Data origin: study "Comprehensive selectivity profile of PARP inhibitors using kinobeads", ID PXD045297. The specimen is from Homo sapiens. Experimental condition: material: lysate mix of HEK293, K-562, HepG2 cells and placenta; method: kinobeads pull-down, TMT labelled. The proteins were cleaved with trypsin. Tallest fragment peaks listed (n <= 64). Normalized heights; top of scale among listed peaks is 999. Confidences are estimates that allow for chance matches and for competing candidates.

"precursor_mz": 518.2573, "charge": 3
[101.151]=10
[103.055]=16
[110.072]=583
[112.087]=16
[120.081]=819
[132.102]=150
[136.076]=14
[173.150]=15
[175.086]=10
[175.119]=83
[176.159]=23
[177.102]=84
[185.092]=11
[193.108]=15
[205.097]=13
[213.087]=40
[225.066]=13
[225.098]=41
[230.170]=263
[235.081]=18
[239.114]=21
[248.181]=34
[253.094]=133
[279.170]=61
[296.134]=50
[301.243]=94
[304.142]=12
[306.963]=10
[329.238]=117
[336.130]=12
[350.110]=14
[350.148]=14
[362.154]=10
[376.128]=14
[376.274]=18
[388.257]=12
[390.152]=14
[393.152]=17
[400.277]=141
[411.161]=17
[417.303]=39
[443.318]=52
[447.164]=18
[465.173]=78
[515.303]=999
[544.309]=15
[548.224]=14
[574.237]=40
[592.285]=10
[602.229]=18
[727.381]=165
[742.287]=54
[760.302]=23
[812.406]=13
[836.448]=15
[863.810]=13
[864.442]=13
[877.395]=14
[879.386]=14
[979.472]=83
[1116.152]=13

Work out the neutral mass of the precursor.
1551.750 Da, found by subtracting 1.00728 from the m/z and multiplying the difference by 3.

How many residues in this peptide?
The peptide is 12 residues long.

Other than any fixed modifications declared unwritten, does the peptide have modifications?
Yes. To be listed: a TMT 6/10/11-plex tag on the N-terminus.

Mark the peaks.
y1 (132.102), y2 (279.170), b1 (329.238), b2 (400.277), b3 (515.303), b5 (727.381), b6 (864.442), b7 (979.472), a1 (301.243), a6 (836.448), int GF-CO (177.102), int DP-CO (185.092), int GF (205.097), int DP (213.087), int DH-CO (225.098), int HT (239.114), int DH (253.094), int HTG (296.134), int PDH (350.148), int HDH (390.152), int DHTG (411.161), int DPDH (465.173), int PDHDH (602.229), immonium H (110.072), immonium F (120.081), intact tag (230.170)

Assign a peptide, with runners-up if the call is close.
(+229.16)-VADPDHDHTGFL [0.99]

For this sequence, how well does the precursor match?
Referenced to the computed m/z of 518.2580, the error is -1.3 ppm.